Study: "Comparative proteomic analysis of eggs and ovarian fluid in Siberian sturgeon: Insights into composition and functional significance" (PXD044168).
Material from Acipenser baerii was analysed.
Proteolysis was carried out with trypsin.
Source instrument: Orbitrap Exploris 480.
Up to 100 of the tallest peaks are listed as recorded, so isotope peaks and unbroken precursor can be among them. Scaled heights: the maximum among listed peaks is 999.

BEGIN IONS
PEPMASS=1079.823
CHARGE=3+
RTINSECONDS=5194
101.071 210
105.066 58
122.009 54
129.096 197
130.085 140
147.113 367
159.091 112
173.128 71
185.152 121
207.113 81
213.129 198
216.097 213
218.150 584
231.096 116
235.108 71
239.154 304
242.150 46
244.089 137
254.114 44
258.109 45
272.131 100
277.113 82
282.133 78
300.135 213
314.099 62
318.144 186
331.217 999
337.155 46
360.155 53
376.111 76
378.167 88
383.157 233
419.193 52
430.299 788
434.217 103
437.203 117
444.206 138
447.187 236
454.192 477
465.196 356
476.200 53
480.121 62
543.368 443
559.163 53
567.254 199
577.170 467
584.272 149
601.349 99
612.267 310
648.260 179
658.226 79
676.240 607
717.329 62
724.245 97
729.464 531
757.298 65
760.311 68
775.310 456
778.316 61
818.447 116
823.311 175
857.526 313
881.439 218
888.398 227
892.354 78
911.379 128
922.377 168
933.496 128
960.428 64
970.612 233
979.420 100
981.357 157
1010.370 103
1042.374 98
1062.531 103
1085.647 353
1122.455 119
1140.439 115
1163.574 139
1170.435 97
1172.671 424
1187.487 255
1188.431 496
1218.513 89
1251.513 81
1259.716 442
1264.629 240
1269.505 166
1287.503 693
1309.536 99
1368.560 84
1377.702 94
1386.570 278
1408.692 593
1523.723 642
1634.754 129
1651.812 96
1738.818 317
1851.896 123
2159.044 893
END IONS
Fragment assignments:
* 101.071 = immonium Q
* 130.085 = y1-NH3
* 147.113 = y1
* 159.091 = immonium W
* 207.113 = a2
* 216.097 = int SQ
* 218.150 = y2
* 231.096 = int TE
* 235.108 = b2
* 242.150 = int LQ
* 318.144 = b3-H2O
* 360.155 = int FPD
* 378.167 = int TEF
* 430.299 = y4
* 437.203 = a4
* 444.206 = int LSQD
* 447.187 = b4-H2O
* 465.196 = b4
* 476.200 = int C[+45.9877]QVV
* 480.121 = int DSC[+45.9877]Q
* 584.272 = a5
* 612.267 = b5
* 676.240 = int PDSC[+45.9877]QV
* 729.464 = y6
* 857.526 = y7
* 911.379 = b8
* 970.612 = y8
* 1042.374 = b9-H2O
* 1085.647 = y9
* 1170.435 = b10-H2O
* 1172.671 = y10
* 1188.431 = b10
* 1259.716 = y11
* 1269.505 = b11-H2O
* 1287.503 = b11
* 1368.560 = b12-H2O
* 1386.570 = b12
* 1408.692 = y12
* 1523.723 = y13
* 1634.754 = y14-NH3
* 1738.818 = y15
* 1851.896 = y16
Plausible peptides: {"FSTEFPDSC[+45.9877]QVVLSQDC[+45.9877]SSDLQWIVLAK": 0.99}
Modified residues: methylthio (MMTS) blocking on C9 and methylthio (MMTS) blocking on C17; Theoretical neutral mass: 3236.4538 Da; Explained intensity: 53%; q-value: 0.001; Neutral mass: 3236.447 Da; Order taken from the database: F1-S2, T3-E4, P6-S8, C9-Q10, S14-Q15, W23-I24, V25-L26